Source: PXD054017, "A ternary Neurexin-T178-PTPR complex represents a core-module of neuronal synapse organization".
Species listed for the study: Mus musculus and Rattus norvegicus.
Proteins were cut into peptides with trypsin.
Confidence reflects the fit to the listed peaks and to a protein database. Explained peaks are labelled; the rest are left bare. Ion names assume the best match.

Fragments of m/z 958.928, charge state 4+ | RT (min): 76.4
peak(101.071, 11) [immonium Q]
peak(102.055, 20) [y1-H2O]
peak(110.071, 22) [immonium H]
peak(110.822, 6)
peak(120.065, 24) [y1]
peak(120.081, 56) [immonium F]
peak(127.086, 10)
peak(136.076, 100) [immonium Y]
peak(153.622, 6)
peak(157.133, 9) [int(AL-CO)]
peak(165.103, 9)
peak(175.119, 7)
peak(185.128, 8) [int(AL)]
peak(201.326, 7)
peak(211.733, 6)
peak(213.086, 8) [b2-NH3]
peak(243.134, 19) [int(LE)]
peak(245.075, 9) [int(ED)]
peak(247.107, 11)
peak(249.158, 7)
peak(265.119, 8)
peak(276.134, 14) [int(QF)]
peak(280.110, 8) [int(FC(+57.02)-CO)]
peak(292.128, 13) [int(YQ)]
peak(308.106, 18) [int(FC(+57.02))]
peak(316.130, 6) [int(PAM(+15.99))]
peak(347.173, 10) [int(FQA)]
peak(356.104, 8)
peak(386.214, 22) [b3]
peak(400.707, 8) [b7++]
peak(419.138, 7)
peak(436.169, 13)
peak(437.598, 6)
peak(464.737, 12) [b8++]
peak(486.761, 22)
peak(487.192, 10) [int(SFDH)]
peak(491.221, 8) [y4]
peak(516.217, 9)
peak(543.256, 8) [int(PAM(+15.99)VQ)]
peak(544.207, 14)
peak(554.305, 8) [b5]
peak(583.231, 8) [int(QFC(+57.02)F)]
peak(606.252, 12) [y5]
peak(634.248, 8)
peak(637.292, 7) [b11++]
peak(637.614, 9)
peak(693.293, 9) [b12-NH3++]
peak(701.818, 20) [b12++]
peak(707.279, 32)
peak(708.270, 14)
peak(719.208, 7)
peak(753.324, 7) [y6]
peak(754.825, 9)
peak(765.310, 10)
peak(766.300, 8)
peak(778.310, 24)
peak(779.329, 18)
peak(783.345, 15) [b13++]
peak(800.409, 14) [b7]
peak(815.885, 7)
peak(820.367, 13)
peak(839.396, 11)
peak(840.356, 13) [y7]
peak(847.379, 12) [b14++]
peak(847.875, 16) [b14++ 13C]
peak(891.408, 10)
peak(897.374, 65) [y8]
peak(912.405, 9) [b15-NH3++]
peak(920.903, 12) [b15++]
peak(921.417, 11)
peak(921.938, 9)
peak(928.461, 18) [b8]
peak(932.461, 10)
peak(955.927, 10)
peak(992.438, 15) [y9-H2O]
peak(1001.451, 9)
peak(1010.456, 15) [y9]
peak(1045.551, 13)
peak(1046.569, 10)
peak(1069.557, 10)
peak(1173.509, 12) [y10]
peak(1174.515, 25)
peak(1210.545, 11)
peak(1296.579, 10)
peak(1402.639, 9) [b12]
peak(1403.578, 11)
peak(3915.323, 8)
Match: TQRPAM(+15.99)VQTEDEYQFC(+57.02)FQAALEYLGSFDHYAT, probability 99%
Modifications: oxidation on M6 and carbamidomethylation on C16
Formula: C170H242N42O56S2
Intensity explained: 60%
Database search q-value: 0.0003
Precursor neutral mass: 3831.683 Da